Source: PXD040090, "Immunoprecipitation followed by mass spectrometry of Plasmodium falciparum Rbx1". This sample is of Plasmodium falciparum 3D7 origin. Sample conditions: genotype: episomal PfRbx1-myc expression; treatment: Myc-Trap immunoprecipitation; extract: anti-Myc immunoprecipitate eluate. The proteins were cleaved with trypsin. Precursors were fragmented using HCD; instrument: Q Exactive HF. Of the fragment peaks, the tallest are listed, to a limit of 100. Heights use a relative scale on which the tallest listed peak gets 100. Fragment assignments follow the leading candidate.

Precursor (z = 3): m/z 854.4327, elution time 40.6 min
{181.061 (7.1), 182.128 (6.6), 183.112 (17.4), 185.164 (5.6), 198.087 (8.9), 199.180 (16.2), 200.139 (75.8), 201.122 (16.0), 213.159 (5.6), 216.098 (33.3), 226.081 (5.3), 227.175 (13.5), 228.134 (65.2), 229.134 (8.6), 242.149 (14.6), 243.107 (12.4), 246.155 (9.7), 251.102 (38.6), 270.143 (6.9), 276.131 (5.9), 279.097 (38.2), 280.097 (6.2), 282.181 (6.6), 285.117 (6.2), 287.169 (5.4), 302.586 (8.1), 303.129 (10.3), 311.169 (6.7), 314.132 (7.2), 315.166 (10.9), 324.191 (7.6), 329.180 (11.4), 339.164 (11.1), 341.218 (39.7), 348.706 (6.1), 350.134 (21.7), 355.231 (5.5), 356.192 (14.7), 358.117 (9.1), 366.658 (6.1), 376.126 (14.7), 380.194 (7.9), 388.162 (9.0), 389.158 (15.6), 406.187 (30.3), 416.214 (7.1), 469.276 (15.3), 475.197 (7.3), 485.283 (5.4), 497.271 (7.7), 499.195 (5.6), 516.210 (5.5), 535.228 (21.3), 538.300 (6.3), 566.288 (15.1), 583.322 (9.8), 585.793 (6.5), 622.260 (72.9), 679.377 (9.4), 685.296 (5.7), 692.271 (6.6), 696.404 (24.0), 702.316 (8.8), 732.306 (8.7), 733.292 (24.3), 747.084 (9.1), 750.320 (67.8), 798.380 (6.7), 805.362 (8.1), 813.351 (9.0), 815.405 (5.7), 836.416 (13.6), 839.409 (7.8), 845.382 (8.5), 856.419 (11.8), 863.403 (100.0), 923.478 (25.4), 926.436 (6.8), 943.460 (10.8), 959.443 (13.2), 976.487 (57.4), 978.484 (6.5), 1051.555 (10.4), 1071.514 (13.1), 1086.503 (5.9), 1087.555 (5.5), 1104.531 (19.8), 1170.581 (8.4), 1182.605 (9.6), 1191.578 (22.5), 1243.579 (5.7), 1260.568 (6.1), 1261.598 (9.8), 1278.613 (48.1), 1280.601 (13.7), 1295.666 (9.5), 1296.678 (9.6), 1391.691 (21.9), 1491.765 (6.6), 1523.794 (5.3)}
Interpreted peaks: 246.155 [y2 +AR], 406.187 [y3 +C(cam)], 535.228 [y4 +E], 622.260 [y5 +S], 750.320 [y6 +Q], 863.403 [y7 +L], 976.487 [y8 +L], 1104.531 [y9 +Q], 1191.578 [y10 +S], 1278.613 [y11 +S], 1391.691 [y12 +L], 228.134 [b2 +NL], 341.218 [b3 +I], 469.276 [b4 +Q], 583.322 [b5 +N], 696.404 [b6 +L], 943.460 [b8 +C(cam)S], 1071.514 [b9 +Q], 1170.581 [b10 +V], 389.158 [y3-17], 732.306 [y6-18], 733.292 [y6-17], 366.658 [y6-18^2], 845.382 [y7-18], 1261.598 [y11-17], 324.191 [b3-17], 566.288 [b5-17], 679.377 [b6-17], 839.409 [b7-17], 926.436 [b8-17], 200.139 [a2], 183.112 [internal LS-18], 185.164 [internal VL-28], 198.087 [internal SQ-18], 199.180 [internal LI-28], 201.122 [internal LS], 213.159 [internal VL], 216.098 [internal SQ], 227.175 [internal LI], 242.149 [internal IQ], 243.107 [internal QN], 285.117 [internal SSQ-18], 303.129 [internal SSQ], 311.169 [internal SQL-18], 315.166 [internal SQV], 329.180 [internal SQL], 355.231 [internal LIQ], 356.192 [internal IQN], 358.117 [internal C(cam)SQ-18], 376.126 [internal C(cam)SQ], 388.162 [internal NLC(cam)], 416.214 [internal LSSQ], 475.197 [internal NLC(cam)S]
Proposed sequence: NLIQNLC(cam)SQVLSSQLLQSEC(cam)AR
Confidence: 0.99
Close rivals: none
Elemental formula: C105H181N33O37S2
Theoretical neutral mass: 2560.2738 Da
Bond coverage: 18 of 21
Organism: Plasmodium falciparum
Observed mass: 2560.276 Da